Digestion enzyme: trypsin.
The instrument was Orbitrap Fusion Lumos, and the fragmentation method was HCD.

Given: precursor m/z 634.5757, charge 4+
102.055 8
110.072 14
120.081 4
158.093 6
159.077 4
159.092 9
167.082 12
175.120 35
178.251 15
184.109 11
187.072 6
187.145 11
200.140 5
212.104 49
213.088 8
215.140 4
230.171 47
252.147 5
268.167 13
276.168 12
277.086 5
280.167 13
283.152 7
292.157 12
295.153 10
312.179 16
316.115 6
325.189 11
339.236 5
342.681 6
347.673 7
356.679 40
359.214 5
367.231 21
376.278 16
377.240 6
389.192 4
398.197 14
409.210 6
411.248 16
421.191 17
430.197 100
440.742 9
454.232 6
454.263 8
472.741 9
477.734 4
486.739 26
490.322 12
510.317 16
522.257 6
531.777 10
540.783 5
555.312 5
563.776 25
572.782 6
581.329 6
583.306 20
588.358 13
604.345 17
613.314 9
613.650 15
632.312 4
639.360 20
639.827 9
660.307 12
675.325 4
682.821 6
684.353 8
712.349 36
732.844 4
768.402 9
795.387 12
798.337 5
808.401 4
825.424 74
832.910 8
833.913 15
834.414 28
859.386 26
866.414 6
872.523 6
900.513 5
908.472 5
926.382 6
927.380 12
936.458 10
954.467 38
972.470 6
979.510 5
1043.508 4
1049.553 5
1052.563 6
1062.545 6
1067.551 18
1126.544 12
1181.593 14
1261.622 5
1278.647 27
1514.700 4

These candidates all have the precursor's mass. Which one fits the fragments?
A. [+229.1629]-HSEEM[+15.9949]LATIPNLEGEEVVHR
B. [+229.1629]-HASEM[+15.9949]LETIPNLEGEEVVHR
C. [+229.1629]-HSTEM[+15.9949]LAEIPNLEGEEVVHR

A
Matched b and y fragment ions: 26 for A, 17 for B and 20 for C.

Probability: 0.99
Fragment ions: 175.120 (y1), 312.179 (y2), 411.248 (y3), 510.317 (y4), 639.360 (y5), 768.402 (y6), 825.424 (y7), 954.467 (y8), 477.734 (y8(2+)), 1067.551 (y9), 1181.593 (y10), 1278.647 (y11), 639.827 (y11(2+)), 367.231 (b1), 454.263 (b2), 583.306 (b3), 292.157 (b3(2+)), 712.349 (b4), 356.679 (b4(2+)), 859.386 (b5), 430.197 (b5(2+)), 972.470 (b6), 486.739 (b6(2+)), 1043.508 (b7), 522.257 (b7(2+)), 572.782 (b8(2+)), 158.093 (y1-NH3), 295.153 (y2-NH3), 808.401 (y7-NH3), 936.458 (y8-H2O), 1261.622 (y11-NH3), 283.152 (b3-H2O(2+)), 347.673 (b4-H2O(2+)), 795.387 (b5-CH4SO), 421.191 (b5-H2O(2+)), 908.472 (b6-CH4SO), 979.510 (b7-CH4SO), 1126.544 (b8-H2O), 563.776 (b8-H2O(2+)), 339.236 (a1), 555.312 (a3), 684.353 (a4), 159.077 (internal EG-CO), 184.109 (internal PN-CO), 187.072 (internal EG), 187.145 (internal TI-CO), 212.104 (internal PN), 215.140 (internal TI), 277.086 (internal EM[+15.9949]), 316.115 (internal EGE), 325.189 (internal IPN), 454.232 (internal PNLE), 102.055 (E immonium), 110.072 (H immonium), 230.171 (intact tag)